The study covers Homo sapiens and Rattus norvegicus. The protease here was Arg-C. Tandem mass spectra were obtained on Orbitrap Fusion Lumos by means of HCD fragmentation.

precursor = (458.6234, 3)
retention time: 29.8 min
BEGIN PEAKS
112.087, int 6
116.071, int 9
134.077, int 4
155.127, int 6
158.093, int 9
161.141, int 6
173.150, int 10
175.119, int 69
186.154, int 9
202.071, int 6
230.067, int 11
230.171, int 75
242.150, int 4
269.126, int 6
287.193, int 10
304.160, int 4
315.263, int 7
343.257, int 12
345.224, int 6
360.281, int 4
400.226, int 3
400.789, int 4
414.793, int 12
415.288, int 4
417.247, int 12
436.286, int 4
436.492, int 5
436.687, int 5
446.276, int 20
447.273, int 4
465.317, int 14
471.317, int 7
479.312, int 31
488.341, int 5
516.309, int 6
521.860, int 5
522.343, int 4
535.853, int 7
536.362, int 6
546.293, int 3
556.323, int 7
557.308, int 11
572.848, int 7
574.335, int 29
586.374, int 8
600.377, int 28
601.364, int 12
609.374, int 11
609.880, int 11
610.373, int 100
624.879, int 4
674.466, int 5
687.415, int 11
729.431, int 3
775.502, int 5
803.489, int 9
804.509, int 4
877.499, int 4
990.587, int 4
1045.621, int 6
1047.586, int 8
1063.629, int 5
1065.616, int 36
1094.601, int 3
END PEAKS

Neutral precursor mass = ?
It comes to 1372.848 Da, via (m/z − 1.00728) × 3.

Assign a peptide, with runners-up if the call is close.
[TMT6plex]-LQK[TMT6plex]EIER 98%

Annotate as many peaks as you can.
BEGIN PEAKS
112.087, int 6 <imm(R-NH3)>
116.071, int 9 <n/a>
134.077, int 4 <n/a>
155.127, int 6 <n/a>
158.093, int 9 <y1-NH3>
161.141, int 6 <n/a>
173.150, int 10 <n/a>
175.119, int 69 <y1>
186.154, int 9 <n/a>
202.071, int 6 <n/a>
230.067, int 11 <n/a>
230.171, int 75 <whole tag>
242.150, int 4 <n/a>
269.126, int 6 <n/a>
287.193, int 10 <n/a>
304.160, int 4 <y2>
315.263, int 7 <a1>
343.257, int 12 <b1>
345.224, int 6 <n/a>
360.281, int 4 <n/a>
400.226, int 3 <y3-NH3>
400.789, int 4 <n/a>
414.793, int 12 <b3(2+)>
415.288, int 4 <n/a>
417.247, int 12 <y3>
436.286, int 4 <n/a>
436.492, int 5 <n/a>
436.687, int 5 <n/a>
446.276, int 20 <n/a>
447.273, int 4 <n/a>
465.317, int 14 <n/a>
471.317, int 7 <b2>
479.312, int 31 <b4(2+)>
488.341, int 5 <n/a>
516.309, int 6 <y6(2+)>
521.860, int 5 <n/a>
522.343, int 4 <n/a>
535.853, int 7 <b5(2+)>
536.362, int 6 <n/a>
546.293, int 3 <y4>
556.323, int 7 <n/a>
557.308, int 11 <n/a>
572.848, int 7 <n/a>
574.335, int 29 <n/a>
586.374, int 8 <n/a>
600.377, int 28 <b6(2+)>
601.364, int 12 <n/a>
609.374, int 11 <n/a>
609.880, int 11 <n/a>
610.373, int 100 <n/a>
624.879, int 4 <n/a>
674.466, int 5 <n/a>
687.415, int 11 <n/a>
729.431, int 3 <n/a>
775.502, int 5 <n/a>
803.489, int 9 <n/a>
804.509, int 4 <n/a>
877.499, int 4 <n/a>
990.587, int 4 <n/a>
1045.621, int 6 <n/a>
1047.586, int 8 <n/a>
1063.629, int 5 <n/a>
1065.616, int 36 <n/a>
1094.601, int 3 <n/a>
END PEAKS

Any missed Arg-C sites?
It has none.

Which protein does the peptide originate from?
ATPase inhibitor, mitochondrial (ATP5IF1, Q9UII2, Homo sapiens), residues 88 to 94 (shared; other genes: 1).

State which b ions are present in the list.
b1, b2, b3, b4, b5 and b6.

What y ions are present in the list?
y1, y2, y3, y4 and y6.